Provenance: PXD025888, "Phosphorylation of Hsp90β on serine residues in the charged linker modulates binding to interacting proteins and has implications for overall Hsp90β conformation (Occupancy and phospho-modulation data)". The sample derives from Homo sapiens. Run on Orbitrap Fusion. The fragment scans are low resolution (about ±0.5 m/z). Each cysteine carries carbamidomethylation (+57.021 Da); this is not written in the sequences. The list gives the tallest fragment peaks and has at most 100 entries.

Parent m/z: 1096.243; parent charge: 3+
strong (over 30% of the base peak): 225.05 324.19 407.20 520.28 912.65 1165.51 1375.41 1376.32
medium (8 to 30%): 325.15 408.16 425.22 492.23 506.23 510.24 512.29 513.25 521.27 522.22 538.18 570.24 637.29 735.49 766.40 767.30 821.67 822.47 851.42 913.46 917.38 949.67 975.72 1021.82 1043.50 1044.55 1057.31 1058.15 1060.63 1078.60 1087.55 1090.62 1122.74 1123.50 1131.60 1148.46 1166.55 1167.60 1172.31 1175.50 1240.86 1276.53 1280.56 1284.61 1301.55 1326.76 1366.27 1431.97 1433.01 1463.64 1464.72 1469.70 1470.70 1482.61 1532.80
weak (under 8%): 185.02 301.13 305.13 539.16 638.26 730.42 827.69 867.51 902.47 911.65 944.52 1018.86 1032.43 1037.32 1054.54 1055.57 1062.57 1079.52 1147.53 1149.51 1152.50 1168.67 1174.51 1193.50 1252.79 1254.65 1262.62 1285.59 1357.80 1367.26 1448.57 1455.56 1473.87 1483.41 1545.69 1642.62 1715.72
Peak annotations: 225.05 (b2), 324.19 (b3), 407.20 (b4-H2O), 408.16 (b4-H2O iso1), 425.22 (b4), 510.24 (a5), 513.25 (y5), 520.28 (b5-H2O), 521.27 (b5-H2O iso1), 538.18 (b5), 539.16 (b5 iso1), 570.24 (y6), 730.42 (b14++), 735.49 (y15++), 766.40 (y8), 767.30 (y8 iso1), 851.42 (y26+++), 867.51 (y9), 917.38 (y28+++), 944.52 (b9), 1021.82 (y31+++), 1043.50 (b10), 1057.31 (y22++), 1122.74 (y23++), 1147.53 (y12-H2O), 1148.46 (y12-NH3), 1149.51 (y12-NH3 iso1), 1165.51 (y12), 1166.55 (y12 iso1), 1172.31 (y24++), 1174.51 (b11), 1240.86 (y25++), 1276.53 (y26++), 1284.61 (y13-NH3), 1285.59 (y13-NH3 iso1), 1301.55 (y13), 1326.76 (y27++), 1366.27 (y28-H2O++), 1375.41 (y28++), 1431.97 (y29++), 1469.70 (y15), 1470.70 (y15 iso1), 1482.61 (y30++)
Top hit: SHVTIPTAHVMPSTLGTSPAK[Label:13C(6)15N(2)]PNSTPVGPSSSK[Label:13C(6)15N(2)]
Est. probability: 0.99
Not ruled out: none found
Modified residues: a heavy SILAC label on K21 and a heavy SILAC label on K33
Monoisotopic mass: 3285.6998 Da
Explained intensity: 58%
Source protein: Centrosomal protein of 85 kDa (CEP85, Q6P2H3)
Species: Homo sapiens
Precursor neutral mass: 3285.707 Da